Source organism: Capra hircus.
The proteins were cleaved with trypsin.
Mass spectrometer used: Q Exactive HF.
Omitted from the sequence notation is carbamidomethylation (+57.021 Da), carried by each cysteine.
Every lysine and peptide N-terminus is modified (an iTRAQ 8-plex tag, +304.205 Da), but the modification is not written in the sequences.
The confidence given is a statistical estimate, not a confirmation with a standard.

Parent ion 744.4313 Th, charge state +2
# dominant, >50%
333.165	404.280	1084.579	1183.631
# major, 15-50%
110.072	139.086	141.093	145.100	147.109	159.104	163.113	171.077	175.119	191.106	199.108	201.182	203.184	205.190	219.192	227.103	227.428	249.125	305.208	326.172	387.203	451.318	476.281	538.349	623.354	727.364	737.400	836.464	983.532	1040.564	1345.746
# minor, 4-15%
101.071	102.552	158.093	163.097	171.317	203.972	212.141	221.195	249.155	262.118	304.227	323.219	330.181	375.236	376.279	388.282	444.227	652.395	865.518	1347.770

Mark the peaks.
175.119 y1 +R; 375.236 y3 +VT; 476.281 y4 +T; 623.354 y5 +F; 737.400 y6 +N; 836.464 y7 +V; 983.532 y8 +F; 1084.579 y9 +T; 404.280 b1 +V; 652.395 b3 +TF; 865.518 b5 +VN; 158.093 y1-NH3

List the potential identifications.
VTFVNFTVTR
Posterior probability: 99%
Alternative assignments: none close

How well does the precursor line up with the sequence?
The theoretical value, m/z 744.4298, yields a relative error of +2.0 ppm.